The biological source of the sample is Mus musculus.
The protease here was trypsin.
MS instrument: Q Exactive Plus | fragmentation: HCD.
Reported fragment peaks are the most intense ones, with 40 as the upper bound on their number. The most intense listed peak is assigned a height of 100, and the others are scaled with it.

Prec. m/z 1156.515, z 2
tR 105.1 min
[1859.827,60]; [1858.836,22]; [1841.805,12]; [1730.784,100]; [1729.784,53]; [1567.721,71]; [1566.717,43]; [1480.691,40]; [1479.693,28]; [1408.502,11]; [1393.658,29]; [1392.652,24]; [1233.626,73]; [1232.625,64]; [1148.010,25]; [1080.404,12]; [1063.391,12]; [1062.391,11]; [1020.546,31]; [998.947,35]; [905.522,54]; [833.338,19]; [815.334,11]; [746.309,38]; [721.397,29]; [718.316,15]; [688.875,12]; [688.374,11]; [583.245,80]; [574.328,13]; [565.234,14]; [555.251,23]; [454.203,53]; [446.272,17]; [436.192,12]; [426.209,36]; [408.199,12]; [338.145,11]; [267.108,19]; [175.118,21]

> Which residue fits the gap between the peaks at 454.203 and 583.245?
They sit 129.042 apart, and that matches glutamate (E) (residue mass 129.043).

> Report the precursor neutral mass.
Neutral mass = 2 × (m/z − 1.00728) = 2311.015 Da.

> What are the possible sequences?
SGTAHEYSSC[Carbamidomethyl]PDDAIFQSLAR
Conf.: high

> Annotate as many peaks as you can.
175.118 y1 | 446.272 y4 | 574.328 y5 | 721.397 y6 | 905.522 y8 | 1020.546 y9 | 1232.625 y11 | 1392.652 y12 | 1479.693 y13 | 1566.717 y14 | 1729.784 y15 | 1858.836 y16 | 454.203 b5 | 583.245 b6 | 746.309 b7 | 833.338 b8 | 1080.404 b10 | 1841.805 y16-NH3 | 436.192 b5-H2O | 565.234 b6-H2O | 815.334 b8-H2O | 1062.391 b10-H2O | 426.209 a5 | 555.251 a6 | 718.316 a7 | 1148.010 precursor-NH3 2+ | 267.108 int HE | 338.145 int AHE | 1063.391 b10-H2O M+1 | 1233.626 y11 M+1 | 1393.658 y12 M+1 | 1480.691 y13 M+1 | 1567.721 y14 M+1 | 1730.784 y15 M+1

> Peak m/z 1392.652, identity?
m/z 1392.652 is y12: the last 12 residues (CPDDAIFQSLAR), charge 1+.